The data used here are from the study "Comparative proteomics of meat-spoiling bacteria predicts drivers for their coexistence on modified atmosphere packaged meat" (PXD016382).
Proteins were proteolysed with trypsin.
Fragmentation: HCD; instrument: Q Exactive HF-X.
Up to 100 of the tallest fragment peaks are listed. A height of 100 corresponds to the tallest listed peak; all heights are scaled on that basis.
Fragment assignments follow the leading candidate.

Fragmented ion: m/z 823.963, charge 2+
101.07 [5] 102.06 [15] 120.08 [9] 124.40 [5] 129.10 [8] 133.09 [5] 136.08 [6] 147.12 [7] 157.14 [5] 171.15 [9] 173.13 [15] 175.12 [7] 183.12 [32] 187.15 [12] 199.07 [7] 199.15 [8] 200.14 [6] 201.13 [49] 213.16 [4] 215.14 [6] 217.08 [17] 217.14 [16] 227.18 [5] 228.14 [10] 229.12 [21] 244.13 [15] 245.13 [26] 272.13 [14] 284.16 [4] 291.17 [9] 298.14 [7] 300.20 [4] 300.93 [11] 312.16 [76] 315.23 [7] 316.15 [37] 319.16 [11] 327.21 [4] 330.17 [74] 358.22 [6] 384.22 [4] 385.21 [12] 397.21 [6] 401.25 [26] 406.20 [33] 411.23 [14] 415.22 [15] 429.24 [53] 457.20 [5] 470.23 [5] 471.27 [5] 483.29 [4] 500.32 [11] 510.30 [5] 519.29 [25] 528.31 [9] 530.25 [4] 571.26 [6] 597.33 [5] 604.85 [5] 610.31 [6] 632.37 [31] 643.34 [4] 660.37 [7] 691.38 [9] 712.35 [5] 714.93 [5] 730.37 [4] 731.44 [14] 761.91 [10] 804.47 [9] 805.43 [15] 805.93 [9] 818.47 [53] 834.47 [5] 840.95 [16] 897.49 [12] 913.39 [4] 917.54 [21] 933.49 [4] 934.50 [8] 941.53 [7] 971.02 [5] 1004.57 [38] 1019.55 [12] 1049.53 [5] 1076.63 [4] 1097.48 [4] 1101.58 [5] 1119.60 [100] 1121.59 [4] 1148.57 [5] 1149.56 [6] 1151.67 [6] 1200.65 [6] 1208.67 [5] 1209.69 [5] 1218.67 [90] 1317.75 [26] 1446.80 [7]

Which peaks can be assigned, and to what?
147.12 (y1 +K), 319.16 (y3 +GD), 406.20 (y4 +S), 519.29 (y5 +L), 632.37 (y6 +L), 731.44 (y7 +V), 818.47 (y8 +S), 917.54 (y9 +V), 1004.57 (y10 +S), 1119.60 (y11 +D), 1218.67 (y12 +V), 1317.75 (y13 +V), 201.13 (b2 +LS), 330.17 (b3 +E), 429.24 (b4 +V), 528.31 (b5 +V), 643.34 (b6 +D), 730.37 (b7 +S), 129.10 (y1-H2O), 244.13 (y2-H2O), 183.12 (b2-H2O), 312.16 (b3-H2O), 411.23 (b4-H2O), 510.30 (b5-H2O), 712.35 (b7-H2O), 173.13 (a2), 401.25 (a4), 500.32 (a5), 171.15 (VV-CO internal), 199.07 (SE-H2O internal), 199.15 (VV internal), 213.16 (VL internal), 217.08 (SE internal), 227.18 (LL internal), 229.12 (EV internal), 298.14 (SEV-H2O internal), 300.20 (SVL internal), 316.15 (SEV internal), 415.22 (SEVV internal), 102.06 (imm. E)

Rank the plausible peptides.
LSEVVDSVSVLLSGDK, 90%

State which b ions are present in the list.
b2, b3, b4, b5, b6 and b7.

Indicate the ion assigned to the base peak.
m/z 1119.60 is labelled y11, which refers to the last 11 residues (DSVSVLLSGDK), charge 1+.

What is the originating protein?
Proline--tRNA ligase (proS, A0AB35G0Z0, Leuconostoc gelidum), residues 556 to 571 (shared; other genes: 1).

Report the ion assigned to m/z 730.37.
The identity of the m/z 730.37 peak is b7: the first 7 residues (LSEVVDS), charge 1+.